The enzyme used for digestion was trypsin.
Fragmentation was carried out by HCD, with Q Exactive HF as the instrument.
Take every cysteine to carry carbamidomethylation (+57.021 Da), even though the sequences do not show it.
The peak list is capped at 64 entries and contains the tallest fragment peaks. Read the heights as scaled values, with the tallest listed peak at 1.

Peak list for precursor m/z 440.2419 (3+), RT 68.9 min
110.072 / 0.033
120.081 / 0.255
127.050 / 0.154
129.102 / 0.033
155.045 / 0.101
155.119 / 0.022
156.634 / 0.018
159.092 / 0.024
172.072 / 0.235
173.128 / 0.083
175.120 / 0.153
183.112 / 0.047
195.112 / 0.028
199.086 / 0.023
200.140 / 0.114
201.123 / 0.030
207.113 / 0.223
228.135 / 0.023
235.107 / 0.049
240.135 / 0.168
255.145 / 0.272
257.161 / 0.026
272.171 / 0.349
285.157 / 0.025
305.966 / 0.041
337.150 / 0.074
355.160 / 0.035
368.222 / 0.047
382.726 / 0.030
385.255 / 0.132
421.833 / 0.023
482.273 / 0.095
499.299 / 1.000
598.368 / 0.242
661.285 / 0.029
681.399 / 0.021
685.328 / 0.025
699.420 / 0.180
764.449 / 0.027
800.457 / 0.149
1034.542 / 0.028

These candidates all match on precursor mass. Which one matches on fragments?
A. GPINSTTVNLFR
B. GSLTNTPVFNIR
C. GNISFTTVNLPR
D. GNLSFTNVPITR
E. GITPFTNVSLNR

Candidate C.

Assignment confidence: 99%
Fragment annotation:
- 175.120: y1
- 272.171: y2
- 385.255: y3
- 499.299: y4
- 598.368: y5
- 699.420: y6
- 800.457: y7
- 1034.542: y9
- 172.072: b2
- 285.157: b3
- 255.145: y2-NH3
- 482.273: y4-NH3
- 681.399: y6-H2O
- 155.045: b2-NH3
- 355.160: b4-NH3
- 257.161: a3
- 173.128: int. IS-CO
- 183.112: int. IS-H2O
- 200.140: int. NI-CO
- 201.123: int. IS
- 207.113: int. SF-CO
- 228.135: int. NI
- 235.107: int. SF
- 120.081: immonium F